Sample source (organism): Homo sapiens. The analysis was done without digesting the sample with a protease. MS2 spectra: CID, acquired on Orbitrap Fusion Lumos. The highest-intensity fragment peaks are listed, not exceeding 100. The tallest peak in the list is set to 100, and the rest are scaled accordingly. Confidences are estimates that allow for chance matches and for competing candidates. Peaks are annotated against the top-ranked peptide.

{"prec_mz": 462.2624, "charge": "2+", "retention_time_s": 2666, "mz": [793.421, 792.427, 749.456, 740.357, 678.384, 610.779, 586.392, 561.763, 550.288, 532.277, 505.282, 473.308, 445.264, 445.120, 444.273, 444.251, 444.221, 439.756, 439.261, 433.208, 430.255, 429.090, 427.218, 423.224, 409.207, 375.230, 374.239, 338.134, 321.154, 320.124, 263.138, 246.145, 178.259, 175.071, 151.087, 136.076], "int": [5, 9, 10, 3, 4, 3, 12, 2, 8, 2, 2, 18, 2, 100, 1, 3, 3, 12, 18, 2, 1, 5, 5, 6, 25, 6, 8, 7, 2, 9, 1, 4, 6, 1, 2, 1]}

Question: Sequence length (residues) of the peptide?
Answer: 8 residues.

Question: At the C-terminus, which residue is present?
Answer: Residue: leucine or isoleucine (L/I).

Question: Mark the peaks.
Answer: 473.31: y4 | 586.39: y5 | 749.46: y6 | 320.12: b3-H2O | 792.43: b7 | 374.24: y3 | 550.29: b5 | 338.13: b3 | 375.23: y6^2 | 678.38: b6 | 246.15: y2 | 433.21: b4-H2O | 532.28: b5-H2O | 175.07: b2 | 136.08: imm(Y)

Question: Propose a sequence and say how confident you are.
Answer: SSYIVKNI
Confidence: 99%

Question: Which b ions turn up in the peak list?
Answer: b2, b3, b5, b6 and b7.